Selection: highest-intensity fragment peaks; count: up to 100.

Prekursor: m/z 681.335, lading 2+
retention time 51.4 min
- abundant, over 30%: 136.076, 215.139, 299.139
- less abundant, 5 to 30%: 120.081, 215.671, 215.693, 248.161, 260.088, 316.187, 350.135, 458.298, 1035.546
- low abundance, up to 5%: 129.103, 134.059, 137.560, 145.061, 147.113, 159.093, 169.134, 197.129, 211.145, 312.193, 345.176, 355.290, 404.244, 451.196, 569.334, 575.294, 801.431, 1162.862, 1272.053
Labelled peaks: 147.113 y1 +K, 248.161 y2 +T, 458.298 y4 +PL, 801.431 y7 +DVE, 1035.546 y9 +SF, 129.103 y1-H2O, 569.334 y5-H2O, 299.139 a2, 197.129 int(LT-H2O), 211.145 int(PL), 215.139 int(LT), 312.193 int(PLT), 350.135 int(SFD), 120.081 immonium F, 136.076 immonium Y
Plausible peptides:
  YYSFDVEPLTK | firm, 99%
Modified residues: none | Formula: C65H92N12O20 | Monoisotopic mass: 1360.6551 Da | Cleavages seen: 5 of 10 | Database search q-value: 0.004

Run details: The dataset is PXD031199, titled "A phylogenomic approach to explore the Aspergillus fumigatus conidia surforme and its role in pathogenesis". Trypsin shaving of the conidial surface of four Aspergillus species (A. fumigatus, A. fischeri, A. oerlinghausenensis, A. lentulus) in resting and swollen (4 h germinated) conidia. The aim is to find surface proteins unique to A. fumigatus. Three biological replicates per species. For digestion, trypsin was used. Spectra were acquired on Q Exactive HF.